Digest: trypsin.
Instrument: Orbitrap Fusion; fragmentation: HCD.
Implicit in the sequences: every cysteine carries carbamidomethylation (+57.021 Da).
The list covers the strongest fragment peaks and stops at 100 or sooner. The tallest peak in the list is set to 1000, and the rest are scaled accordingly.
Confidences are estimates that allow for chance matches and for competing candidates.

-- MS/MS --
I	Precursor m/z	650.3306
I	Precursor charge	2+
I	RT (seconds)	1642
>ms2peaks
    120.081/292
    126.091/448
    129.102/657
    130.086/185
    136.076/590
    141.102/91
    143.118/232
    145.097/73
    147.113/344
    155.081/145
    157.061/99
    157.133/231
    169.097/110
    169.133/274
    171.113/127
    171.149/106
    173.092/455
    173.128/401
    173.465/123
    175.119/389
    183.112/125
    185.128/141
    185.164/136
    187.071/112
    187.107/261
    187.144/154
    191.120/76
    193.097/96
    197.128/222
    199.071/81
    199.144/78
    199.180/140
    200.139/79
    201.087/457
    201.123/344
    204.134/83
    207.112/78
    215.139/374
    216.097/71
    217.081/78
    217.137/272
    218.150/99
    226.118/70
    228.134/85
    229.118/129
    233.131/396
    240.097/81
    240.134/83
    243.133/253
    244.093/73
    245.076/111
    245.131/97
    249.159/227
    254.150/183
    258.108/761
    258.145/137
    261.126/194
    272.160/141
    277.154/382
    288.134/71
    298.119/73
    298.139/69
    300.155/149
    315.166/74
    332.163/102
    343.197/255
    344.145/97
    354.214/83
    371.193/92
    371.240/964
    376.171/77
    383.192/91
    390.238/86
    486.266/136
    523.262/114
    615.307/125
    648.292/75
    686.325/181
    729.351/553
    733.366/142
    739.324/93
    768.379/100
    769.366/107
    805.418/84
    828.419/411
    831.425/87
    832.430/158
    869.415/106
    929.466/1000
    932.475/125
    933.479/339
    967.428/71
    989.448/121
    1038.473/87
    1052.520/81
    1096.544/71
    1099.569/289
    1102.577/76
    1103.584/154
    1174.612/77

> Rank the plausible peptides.
#1 AEGLTVNEDPVR | 0.99

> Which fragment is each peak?
y(8) at 929.466; y(3) at 371.240; b(3) at 258.108; y(6) at 729.351; b(2) at 201.087; a(2) at 173.092; y(7) at 828.419; y(1) at 175.119; y(10) at 1099.569; a(4) at 343.197; int(GLT-18) at 254.150; int(EGL) at 300.155; int(GLT) at 272.160; y(4) at 486.266; y(5) at 615.307; b(4) at 371.193; y(3)-17 at 354.214; b(3)-18 at 240.097; int(TVN) at 315.166